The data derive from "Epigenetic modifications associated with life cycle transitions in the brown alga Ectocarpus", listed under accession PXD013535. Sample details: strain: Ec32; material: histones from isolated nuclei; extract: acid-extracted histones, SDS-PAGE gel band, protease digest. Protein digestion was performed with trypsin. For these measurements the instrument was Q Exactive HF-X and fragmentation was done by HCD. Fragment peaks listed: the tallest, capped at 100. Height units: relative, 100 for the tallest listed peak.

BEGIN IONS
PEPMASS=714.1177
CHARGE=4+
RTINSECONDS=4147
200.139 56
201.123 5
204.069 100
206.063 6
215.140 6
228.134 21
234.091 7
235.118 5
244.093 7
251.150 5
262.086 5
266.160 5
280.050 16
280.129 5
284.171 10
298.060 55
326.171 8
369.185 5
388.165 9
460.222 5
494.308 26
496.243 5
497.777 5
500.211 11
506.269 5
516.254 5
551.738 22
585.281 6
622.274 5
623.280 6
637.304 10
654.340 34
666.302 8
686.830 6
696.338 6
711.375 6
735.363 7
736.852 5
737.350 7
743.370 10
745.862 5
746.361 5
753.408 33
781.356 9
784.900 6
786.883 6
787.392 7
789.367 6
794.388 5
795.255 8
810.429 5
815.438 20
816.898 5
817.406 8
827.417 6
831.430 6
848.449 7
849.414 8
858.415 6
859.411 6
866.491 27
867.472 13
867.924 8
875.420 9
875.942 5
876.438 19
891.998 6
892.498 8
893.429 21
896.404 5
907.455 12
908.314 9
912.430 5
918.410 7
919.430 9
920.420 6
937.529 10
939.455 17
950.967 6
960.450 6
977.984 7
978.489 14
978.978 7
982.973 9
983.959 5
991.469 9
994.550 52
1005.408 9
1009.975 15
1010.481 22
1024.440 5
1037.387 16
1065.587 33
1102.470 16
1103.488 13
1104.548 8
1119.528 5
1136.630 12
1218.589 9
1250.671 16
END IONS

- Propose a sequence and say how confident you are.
  NIC[Carbamidomethyl]PHLGTPLDQGSINAAGALVC[Carbamidomethyl]PLHK (high, 99%)

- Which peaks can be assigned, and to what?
  200.139 a2; 994.550 y9; 654.340 y5; 753.408 y6; 1065.587 y10; 866.491 y7; 494.308 y4; 893.429 b8; 228.134 b2; 1250.671 y12; 1136.630 y11; 937.529 y8; 284.171 y2; 637.304 y5-NH3; 1218.589 b11; 875.420 b8-H2O; 388.165 b3; 326.171 PLD internal; 737.350 b14-NH3(2+); 735.363 b6; 859.411 b16(2+); 622.274 b5; 506.269 PHLGT internal; 875.942 y17(2+); 266.160 y2-H2O; 746.361 b14(2+) isotope; 745.862 b14(2+); 736.852 b14-H2O(2+); 497.777 y9(2+)

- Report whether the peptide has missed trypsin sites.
  Zero.

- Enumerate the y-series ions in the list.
  y2, y4, y5, y6, y7, y8, y9, y10, y11, y12 and y17.

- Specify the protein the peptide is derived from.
  Ferredoxin component (Esi_0059_0038, D8LQ48), residues 89 to 115.

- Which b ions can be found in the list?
  b2, b3, b5, b6, b8, b11, b14 and b16.